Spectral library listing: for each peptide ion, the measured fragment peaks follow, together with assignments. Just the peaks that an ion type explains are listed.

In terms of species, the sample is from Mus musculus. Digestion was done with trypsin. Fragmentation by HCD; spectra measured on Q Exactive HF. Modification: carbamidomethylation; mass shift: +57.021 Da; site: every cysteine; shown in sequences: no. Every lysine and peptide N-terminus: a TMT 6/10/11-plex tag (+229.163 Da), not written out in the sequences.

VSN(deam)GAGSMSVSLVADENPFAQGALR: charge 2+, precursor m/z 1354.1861
531.298|1.000 "b3"
1102.563|0.212 "y10"
2177.072|0.156 "y22"
329.239|0.149 "b1"
230.170|0.145 "whole tag"
416.270|0.118 "b2"
859.479|0.097 "y8"
301.244|0.087 "a1"
1288.629|0.084 "y12"
973.523|0.075 "y9"
1587.812|0.065 "y15"
1345.678|0.061 "parent-NH3++"
1605.800|0.060 "b15"
175.119|0.054 "y1"
1120.550|0.047 "b10"
1387.700|0.046 "y13"
1217.591|0.045 "y11"
659.358|0.042 "b5"
1021.482|0.041 "b9"
1419.735|0.038 "b13"
588.319|0.037 "b4"
1320.669|0.034 "b12"
803.410|0.033 "b7"
615.357|0.031 "y6"
934.450|0.031 "b8"
1207.583|0.029 "b11"
1345.179|0.028 "parent-H2O++"
1773.916|0.027 "y17"
716.378|0.027 "b6"
513.288|0.027 "b3-H2O"
544.322|0.026 "y5"
1500.776|0.026 "y14"
631.361|0.019 "a5"
1848.882|0.019 "b17"
1686.885|0.018 "y16"
Probability: 99%

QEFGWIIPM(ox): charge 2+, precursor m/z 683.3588
263.106|1.000 "y2"
877.441|0.477 "b5"
990.526|0.287 "b6"
691.361|0.236 "b4"
166.053|0.229 "y1"
849.446|0.217 "a5"
199.108|0.203 "y2-CH4SO"
487.272|0.113 "b2"
634.340|0.077 "b3"
1103.610|0.069 "b7"
358.229|0.060 "b1"
159.092|0.056 "W immonium"
962.530|0.054 "a6"
230.171|0.033 "whole tag"
376.191|0.031 "y3"
606.345|0.021 "a3"
459.277|0.019 "a2"
245.096|0.017 "y2-H2O"
1075.620|0.016 "a7"
330.234|0.011 "a1"
Probability: 98%